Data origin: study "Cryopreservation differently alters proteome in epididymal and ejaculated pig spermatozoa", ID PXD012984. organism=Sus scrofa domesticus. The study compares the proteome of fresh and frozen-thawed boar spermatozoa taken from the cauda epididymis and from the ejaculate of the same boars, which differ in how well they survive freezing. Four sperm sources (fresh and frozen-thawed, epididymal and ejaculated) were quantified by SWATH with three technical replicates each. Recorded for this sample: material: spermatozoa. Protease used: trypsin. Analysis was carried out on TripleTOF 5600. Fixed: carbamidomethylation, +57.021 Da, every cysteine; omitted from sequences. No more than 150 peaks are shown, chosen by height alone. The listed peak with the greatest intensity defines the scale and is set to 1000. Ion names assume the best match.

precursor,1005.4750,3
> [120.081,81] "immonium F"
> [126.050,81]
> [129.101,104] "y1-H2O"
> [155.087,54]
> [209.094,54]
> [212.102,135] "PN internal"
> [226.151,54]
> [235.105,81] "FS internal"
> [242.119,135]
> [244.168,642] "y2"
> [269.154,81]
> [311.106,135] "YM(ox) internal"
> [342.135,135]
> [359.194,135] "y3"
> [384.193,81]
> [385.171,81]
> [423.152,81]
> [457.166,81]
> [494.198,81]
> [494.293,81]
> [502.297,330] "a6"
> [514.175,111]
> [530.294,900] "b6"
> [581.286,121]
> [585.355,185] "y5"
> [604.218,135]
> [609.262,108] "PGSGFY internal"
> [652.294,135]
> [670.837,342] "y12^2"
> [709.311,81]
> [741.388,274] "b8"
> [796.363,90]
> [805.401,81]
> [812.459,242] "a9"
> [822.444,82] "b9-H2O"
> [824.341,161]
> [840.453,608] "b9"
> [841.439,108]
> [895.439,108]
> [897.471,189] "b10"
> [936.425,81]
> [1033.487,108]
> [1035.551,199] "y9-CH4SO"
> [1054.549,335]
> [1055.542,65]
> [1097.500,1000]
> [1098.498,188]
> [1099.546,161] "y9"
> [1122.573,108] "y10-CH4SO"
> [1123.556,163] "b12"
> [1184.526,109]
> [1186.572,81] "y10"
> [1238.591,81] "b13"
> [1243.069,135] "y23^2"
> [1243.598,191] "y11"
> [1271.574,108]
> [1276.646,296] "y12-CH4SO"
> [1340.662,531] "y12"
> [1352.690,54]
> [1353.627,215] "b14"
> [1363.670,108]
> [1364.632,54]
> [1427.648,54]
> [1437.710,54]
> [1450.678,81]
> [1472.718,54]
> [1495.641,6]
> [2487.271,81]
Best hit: KGSTGVPNVGPEDDFSSPGSGFYM(ox)LLDPK 0.99
Modified residues: oxidation on M24
Calculated monoisotopic mass: 3013.4015 Da
Error: +0.5 ppm
Intensity explained: 59%